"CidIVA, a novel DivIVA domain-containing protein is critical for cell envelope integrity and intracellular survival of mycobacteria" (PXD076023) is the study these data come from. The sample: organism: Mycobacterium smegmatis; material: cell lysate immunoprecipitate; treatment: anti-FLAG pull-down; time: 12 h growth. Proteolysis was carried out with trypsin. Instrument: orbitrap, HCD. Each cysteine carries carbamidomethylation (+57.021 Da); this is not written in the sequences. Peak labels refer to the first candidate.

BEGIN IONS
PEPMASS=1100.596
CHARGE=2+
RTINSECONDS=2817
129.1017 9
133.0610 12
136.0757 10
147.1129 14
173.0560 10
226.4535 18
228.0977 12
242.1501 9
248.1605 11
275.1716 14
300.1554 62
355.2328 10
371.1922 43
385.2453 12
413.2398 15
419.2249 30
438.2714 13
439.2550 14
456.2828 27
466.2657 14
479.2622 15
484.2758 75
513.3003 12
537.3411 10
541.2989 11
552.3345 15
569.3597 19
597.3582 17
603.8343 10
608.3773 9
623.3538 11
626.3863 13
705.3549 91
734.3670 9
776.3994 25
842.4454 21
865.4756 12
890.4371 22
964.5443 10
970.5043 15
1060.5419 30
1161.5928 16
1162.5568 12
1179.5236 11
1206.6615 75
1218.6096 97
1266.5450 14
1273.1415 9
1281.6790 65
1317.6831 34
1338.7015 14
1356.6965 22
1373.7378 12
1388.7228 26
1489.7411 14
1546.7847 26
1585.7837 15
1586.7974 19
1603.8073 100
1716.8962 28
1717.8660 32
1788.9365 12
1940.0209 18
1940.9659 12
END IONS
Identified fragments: y1 = 147.1129 | y3 = 275.1716 | y5 = 479.2622 | y7 = 705.3549 | y8 = 776.3994 | y9 = 890.4371 | y11 = 1060.5419 | y12 = 1161.5928 | y13 = 1218.6096 | y14 = 1317.6831 | y15 = 1388.7228 | y17 = 1546.7847 | y18 = 1603.8073 | y19 = 1716.8962 | b3 = 300.1554 | b4 = 413.2398 | b5 = 484.2758 | b6 = 597.3582 | y1-H2O = 129.1017 | y18-H2O = 1585.7837 | y18-NH3 = 1586.7974 | b5-H2O = 466.2657 | b10-H2O = 865.4756 | b11-H2O = 964.5443 | a4 = 385.2453 | a5 = 456.2828 | internal-AIG = 242.1501 | internal-LAIG = 355.2328 | internal-GELA = 371.1922
Sequences that fit:
#1 LGELAIGGTAVGTGLNAPEGFGAK [very likely, 90%]
Modified residues: none | Elemental formula: C97H158N26O32 | Monoisotopic mass: 2199.1535 Da | Bond coverage: 16 of 23 | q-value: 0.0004